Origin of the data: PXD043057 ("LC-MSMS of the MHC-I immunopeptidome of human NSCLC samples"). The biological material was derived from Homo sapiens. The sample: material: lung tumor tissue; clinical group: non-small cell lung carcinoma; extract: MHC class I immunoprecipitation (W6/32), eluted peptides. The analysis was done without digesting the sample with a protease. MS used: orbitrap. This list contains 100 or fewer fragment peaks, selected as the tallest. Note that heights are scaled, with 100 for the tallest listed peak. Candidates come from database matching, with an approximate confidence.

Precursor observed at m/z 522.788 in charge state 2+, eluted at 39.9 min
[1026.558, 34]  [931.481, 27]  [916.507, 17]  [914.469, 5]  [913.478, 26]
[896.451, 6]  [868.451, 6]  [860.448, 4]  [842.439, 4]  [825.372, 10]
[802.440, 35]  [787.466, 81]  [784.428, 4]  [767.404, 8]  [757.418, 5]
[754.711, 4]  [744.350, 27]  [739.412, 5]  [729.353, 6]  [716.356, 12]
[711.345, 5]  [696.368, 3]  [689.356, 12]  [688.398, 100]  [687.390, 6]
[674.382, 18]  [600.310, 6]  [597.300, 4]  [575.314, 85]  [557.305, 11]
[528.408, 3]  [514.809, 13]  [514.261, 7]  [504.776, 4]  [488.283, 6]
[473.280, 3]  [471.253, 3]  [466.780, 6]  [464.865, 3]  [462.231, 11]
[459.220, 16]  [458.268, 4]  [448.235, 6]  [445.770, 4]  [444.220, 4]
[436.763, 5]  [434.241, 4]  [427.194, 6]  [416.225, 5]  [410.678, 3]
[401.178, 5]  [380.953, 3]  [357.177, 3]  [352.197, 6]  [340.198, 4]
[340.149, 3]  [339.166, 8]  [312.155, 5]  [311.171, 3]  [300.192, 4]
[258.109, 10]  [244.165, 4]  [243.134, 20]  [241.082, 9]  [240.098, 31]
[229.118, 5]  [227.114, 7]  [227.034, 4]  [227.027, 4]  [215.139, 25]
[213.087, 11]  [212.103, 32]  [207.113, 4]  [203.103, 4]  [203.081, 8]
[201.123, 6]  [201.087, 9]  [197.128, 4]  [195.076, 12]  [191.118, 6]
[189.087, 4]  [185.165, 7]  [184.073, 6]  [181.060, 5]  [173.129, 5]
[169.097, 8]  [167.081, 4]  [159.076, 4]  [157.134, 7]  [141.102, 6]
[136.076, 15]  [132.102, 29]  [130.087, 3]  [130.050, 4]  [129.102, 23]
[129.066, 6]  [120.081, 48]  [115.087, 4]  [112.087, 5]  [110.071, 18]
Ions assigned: y6 688.40, y5 575.31, y7 787.47, b2-H2O 240.10, y1 132.10, b8 913.48, y2-H2O 243.13, y8 916.51, y5-H2O 557.31, b2 258.11, b2-NH3 241.08, internal-AE 201.09, b7-NH3 767.40, b3-H2O 339.17, y4 488.28, internal-IS 201.12, b8-NH3 896.45, b8-H2O²⁺ 448.24, internal-EV 229.12, imm(R-NH3) 112.09, internal-IS-CO 173.13, internal-SRAE 444.22, b7 784.43, b6-NH3 696.37, b3 357.18, b3-NH3 340.15, y4-NH3 471.25
Leading candidate: QEVISRAEL
Conf.: 99%
PTMs: none | Calculated mass: 1043.5611 Da | Share of listed intensity explained: 43% | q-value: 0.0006 | Observed mass: 1043.561 Da | Residues whose order the peaks leave open: R6-A7
Likely interfering peptide: REDITEPAI (2+, m/z 522.27): y3 300.19, b3 401.18, b4 514.26, b6 744.35